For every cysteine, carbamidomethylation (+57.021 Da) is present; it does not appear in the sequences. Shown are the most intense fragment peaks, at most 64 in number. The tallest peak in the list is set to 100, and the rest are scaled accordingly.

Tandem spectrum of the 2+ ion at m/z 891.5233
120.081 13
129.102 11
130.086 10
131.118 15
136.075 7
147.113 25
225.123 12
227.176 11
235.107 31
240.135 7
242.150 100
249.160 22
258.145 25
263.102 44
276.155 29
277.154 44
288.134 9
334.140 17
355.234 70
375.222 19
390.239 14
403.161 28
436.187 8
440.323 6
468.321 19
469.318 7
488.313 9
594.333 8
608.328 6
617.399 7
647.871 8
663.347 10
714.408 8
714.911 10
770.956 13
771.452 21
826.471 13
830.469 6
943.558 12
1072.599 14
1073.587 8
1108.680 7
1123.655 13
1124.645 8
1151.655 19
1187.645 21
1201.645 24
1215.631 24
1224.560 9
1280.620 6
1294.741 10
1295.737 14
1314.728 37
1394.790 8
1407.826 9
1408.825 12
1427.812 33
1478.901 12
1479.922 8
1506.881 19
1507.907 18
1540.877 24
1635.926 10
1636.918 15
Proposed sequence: LQLLLEELRGELVEK (prob. 99%)
Mods: none | Calculated monoisotopic mass: 1781.0299 Da | Error: +1.2 ppm | Explained intensity: 61% | Cleavages seen: 12 of 14 | Measured neutral mass: 1781.032 Da | Order not fixed by the main ion series: L1-Q2, G10-E11
Annotation: 129.102 -> y1-H2O | 130.086 -> y1-NH3 | 147.113 -> y1 | 225.123 -> b2-NH3 | 227.176 -> int(LL) | 242.150 -> b2 | 258.145 -> y2-H2O | 276.155 -> y2 | 355.234 -> b3 | 375.222 -> y3 | 440.323 -> a4 | 468.321 -> b4 | 488.313 -> y4 | 647.871 -> b11(2+) | 714.408 -> y12(2+) | 714.911 -> y12(2+) iso1 | 770.956 -> y13(2+) | 771.452 -> y13(2+) iso1 | 826.471 -> y14-NH3(2+) | 830.469 -> y7 | 943.558 -> y8 | 1072.599 -> y9 | 1108.680 -> b9 | 1201.645 -> y10 | 1294.741 -> b11 | 1295.737 -> b11 iso1 | 1314.728 -> y11 | 1407.826 -> b12 | 1408.825 -> b12 iso1 | 1427.812 -> y12 | 1478.901 -> a13 | 1506.881 -> b13 | 1540.877 -> y13 | 1635.926 -> b14 | 1636.918 -> b14 iso1

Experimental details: Conditions of this sample: run type: standard. The peptide ions were fragmented by HCD. Sample: chemically synthesised peptides.